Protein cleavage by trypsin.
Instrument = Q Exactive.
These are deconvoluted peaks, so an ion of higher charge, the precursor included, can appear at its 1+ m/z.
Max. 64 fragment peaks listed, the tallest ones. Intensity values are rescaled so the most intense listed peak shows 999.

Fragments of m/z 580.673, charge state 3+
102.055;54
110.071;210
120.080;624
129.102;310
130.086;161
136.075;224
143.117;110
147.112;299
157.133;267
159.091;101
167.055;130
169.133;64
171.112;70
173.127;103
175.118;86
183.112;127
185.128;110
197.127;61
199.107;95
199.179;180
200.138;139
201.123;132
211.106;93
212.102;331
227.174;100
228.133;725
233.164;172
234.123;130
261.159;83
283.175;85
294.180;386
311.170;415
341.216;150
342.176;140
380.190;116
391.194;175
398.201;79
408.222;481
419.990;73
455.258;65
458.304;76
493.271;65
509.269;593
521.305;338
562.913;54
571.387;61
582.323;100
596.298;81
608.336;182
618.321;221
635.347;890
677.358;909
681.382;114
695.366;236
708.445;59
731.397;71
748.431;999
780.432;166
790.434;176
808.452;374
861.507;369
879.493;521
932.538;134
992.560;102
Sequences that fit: {"VPTPNVSLAILNLNFK": 0.99}
Mods: none
Chemical formula: C81H134N20O22
Monoisotopic mass: 1738.9982 Da
Residues the ladder does not order: V1-P2, T3-N5
What each peak is: 120.080: imm. F, 129.102: y1-H2O, 130.086: y1-NH3, 147.112: y1, 157.133: internal LA-CO, 169.133: a2, 171.112: internal PT-CO, 173.127: internal SL-CO, 183.112: internal SL-H2O, 185.128: internal LA, 197.127: b2, 199.107: internal PT, 199.179: internal IL-CO, 200.138: internal LN-CO, 201.123: internal SL, 212.102: internal PN, 227.174: internal IL, 228.133: internal LN, 261.159: y4²⁺, 294.180: y2, 311.170: internal PNV, 341.216: internal ILN, 342.176: internal NLN, 391.194: y3-NH3, 398.201: internal PNVS, 408.222: y3, 455.258: internal LNLN, 509.269: b5, 521.305: y4, 582.323: internal PNVSLA, 596.298: internal PTPNVS, 608.336: b6, 618.321: y5-NH3, 635.347: y5, 677.358: b7-H2O, 695.366: b7, 748.431: y6, 790.434: b8-H2O, 808.452: b8, 861.507: y7, 879.493: b9